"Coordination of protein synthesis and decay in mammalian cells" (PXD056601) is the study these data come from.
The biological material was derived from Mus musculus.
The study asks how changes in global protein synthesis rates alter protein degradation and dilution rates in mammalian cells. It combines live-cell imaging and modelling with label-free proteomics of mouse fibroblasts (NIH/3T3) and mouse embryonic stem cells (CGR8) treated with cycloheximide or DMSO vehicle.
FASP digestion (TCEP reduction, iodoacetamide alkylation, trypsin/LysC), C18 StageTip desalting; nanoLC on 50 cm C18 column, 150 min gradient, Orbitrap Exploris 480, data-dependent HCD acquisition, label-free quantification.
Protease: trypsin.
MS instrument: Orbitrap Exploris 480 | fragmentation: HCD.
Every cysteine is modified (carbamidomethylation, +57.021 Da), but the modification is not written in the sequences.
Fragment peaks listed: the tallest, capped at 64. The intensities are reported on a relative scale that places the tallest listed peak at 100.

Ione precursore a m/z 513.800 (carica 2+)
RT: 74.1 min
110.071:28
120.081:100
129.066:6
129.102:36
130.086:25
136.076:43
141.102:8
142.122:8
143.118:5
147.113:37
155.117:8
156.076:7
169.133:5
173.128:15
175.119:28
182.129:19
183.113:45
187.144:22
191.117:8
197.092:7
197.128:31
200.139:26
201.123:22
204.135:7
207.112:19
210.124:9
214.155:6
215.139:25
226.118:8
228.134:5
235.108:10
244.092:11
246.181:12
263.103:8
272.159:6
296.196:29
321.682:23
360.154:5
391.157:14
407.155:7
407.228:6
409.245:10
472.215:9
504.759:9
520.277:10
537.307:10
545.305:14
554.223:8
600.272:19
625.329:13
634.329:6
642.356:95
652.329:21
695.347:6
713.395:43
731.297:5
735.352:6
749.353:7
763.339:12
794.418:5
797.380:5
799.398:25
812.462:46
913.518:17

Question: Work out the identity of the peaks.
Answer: y(1) = 175.119; a(2) = 187.144; b(2)-H2O = 197.128; b(2) = 215.139; int APG = 226.118; int TVA = 272.159; b(3)-H2O = 296.196; y(6)++ = 321.682; y(5) = 545.305; y(6)-NH3 = 625.329; y(6) = 642.356; y(7) = 713.395; y(8) = 812.462; y(9) = 913.518

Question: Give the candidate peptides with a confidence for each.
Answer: ITVAPGALER
Reliability: 0.99

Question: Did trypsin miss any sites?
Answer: Missed sites: 0.

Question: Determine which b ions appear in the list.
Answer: b2.